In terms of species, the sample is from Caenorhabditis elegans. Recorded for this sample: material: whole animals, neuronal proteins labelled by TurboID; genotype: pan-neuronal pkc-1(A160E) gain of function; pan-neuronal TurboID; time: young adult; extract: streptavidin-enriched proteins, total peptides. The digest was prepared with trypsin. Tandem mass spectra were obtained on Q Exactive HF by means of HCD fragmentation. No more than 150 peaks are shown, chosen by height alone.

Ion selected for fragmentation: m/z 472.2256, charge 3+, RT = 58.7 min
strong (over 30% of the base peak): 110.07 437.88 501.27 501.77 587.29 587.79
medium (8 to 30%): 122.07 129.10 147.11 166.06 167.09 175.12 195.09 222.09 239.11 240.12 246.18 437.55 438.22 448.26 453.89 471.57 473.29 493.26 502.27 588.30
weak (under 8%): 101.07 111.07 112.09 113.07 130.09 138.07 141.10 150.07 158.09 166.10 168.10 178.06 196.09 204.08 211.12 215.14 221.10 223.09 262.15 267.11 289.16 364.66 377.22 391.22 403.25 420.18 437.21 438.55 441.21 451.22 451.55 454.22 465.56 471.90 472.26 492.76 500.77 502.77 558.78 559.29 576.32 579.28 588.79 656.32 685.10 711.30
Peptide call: IEHSEDQQAMVK (99%)
Precursor mass error: -0.6 ppm | Bonds covered: 6 of 11 | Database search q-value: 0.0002 | Protein: Kinesin-like protein unc-104 (unc-104, P23678) | Measured neutral mass: 1413.655 Da | Residues the ladder does not order: I1-D6
Marked peaks: 101.07 imm Q, 110.07 imm H, 111.07 imm H isotope, 129.10 y1-H2O, 130.09 y1-NH3, 147.11 y1, 215.14 a2, 246.18 y2, 377.22 y3, 420.18 b7++, 448.26 y4, 559.29 y5-NH3, 576.32 y5, 711.30 b6